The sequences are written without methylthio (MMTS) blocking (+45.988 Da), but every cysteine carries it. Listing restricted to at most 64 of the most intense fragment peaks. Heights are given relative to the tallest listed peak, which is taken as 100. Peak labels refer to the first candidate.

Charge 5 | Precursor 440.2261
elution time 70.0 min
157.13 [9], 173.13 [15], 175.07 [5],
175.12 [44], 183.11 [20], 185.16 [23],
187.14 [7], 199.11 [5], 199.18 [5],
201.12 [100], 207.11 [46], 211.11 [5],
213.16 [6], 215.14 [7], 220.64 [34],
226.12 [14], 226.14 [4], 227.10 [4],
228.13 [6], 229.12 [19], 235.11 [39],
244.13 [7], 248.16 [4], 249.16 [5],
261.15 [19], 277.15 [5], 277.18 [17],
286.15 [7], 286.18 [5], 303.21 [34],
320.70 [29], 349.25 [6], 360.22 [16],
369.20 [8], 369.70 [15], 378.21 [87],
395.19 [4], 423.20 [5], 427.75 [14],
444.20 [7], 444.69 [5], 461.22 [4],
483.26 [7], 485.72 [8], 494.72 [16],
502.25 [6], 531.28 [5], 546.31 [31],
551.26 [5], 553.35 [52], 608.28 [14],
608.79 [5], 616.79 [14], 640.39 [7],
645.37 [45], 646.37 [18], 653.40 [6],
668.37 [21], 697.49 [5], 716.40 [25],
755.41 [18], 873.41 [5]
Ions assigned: 175.12: y1, 187.14: int. TI-CO, 201.12: a2, 211.11: b2-H2O, 215.14: int. TI, 220.64: y3++, 228.13: int. IN, 229.12: b2, 244.13: int. DK, 277.18: y4++, 286.18: y2-NH3, 303.21: y2, 320.70: y5++, 369.20: y6-H2O++, 369.70: y6-NH3++, 378.21: y6++, 427.75: y7++, 444.20: b7++, 483.26: y12+++, 485.72: b8-H2O++, 494.72: b8++, 551.26: b9++, 608.28: b10++, 640.39: y5, 755.41: y6
Best candidate: DLDKYDHTINQVDSLHKR
Conf.: 99%
Next best: n/a
Calculated monoisotopic mass: 2196.0923 Da
Precursor error: +0.8 ppm
Explained intensity: 50%
Bonds covered: 13 of 17
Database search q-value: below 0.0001
Protein's organism: Saccharomyces cerevisiae
Residues the ladder does not order: D1-L2, D3-D6

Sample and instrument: organism=Saccharomyces cerevisiae. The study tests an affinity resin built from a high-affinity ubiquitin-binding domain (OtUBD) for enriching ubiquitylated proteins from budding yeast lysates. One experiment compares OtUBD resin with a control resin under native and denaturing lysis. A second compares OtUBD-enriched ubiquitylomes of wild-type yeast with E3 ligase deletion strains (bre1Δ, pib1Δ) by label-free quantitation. Yeast grown in YPD to mid-log phase and lysed by cryogrinding with NEM. Lysate was native or urea-denatured, then pulled down with OtUBD or control resin and eluted with glycine pH 2.5. Proteins were MMTS-alkylated, trypsin-digested and analysed by LC-MS/MS on a Q Exactive. Protein digestion was performed with trypsin. Instrument | Q Exactive.